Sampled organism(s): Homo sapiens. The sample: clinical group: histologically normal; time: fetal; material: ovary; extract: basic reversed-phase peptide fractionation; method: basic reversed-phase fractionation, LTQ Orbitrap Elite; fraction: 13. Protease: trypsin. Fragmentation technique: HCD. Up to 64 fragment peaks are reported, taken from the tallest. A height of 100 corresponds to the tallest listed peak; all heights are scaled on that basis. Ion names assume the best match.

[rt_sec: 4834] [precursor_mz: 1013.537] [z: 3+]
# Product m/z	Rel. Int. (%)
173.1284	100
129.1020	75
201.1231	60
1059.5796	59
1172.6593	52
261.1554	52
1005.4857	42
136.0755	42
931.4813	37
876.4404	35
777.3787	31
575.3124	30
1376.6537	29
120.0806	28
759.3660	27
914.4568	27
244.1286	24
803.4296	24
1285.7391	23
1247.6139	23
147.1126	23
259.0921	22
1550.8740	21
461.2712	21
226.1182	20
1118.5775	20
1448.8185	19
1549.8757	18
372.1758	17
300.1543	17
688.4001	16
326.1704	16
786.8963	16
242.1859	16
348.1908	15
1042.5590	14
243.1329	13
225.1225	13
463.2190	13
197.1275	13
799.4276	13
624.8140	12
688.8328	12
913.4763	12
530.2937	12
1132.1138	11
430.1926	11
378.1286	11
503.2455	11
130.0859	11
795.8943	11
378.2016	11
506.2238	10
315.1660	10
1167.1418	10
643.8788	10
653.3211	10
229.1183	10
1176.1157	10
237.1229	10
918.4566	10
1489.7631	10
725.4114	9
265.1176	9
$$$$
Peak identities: 147.1126 (y1 +K) | 261.1554 (y2 +N) | 461.2712 (y4 +SL) | 575.3124 (y5 +N) | 688.4001 (y6 +I) | 803.4296 (y7 +D) | 931.4813 (y8 +Q) | 1059.5796 (y9 +K) | 530.2937 (y9++) | 1172.6593 (y10 +I) | 1285.7391 (y11 +I) | 1448.8185 (y12 +Y) | 1549.8757 (y13 +T) | 1167.1418 (y20++) | 201.1231 (b2 +SL) | 348.1908 (b3 +F) | 463.2190 (b4 +D) | 777.3787 (b7 +DKA) | 876.4404 (b8 +V) | 1005.4857 (b9 +E) | 503.2455 (b9++) | 1118.5775 (b10 +I) | 1247.6139 (b11 +E) | 1376.6537 (b12 +E) | 688.8328 (b12++) | 795.8943 (b14++ +LT) | 1176.1157 (b20++) | 129.1020 (y1-H2O) | 130.0859 (y1-NH3) | 244.1286 (y2-NH3) | 913.4763 (y8-H2O) | 914.4568 (y8-NH3) | 1042.5590 (y9-NH3) | 759.3660 (b7-H2O) | 786.8963 (b14-H2O++) | 173.1284 (a2) | 225.1225 (int. EI-H2O) | 229.1183 (int. VE) | 237.1229 (int. TY-CO) | 242.1859 (int. IK) | 243.1329 (int. EI) | 259.0921 (int. EE) | 265.1176 (int. TY) | 300.1543 (int. AVE) | 315.1660 (int. DKA) | 372.1758 (int. EIE) | 378.1286 (int. FDD) | 378.2016 (int. LTY) | 430.1926 (int. DDKA) | 506.2238 (int. FDDK) | 120.0806 (imm F) | 136.0755 (imm Y) | 1550.8740 (y13 iso1)
Call: SLFDDKAVEIEELTYIIKQDINSLNK
Match confidence: near certain, 99%
Mods: none; Formula: C136H220N32O46; Matched intensity: 91%; From protein: Syntaxin-5 (STX5, Q13190); Residues: 123-148; Measured neutral mass: 3037.589 Da; Order not fixed by the main ion series: S1-L2, D5-K6, S23-L24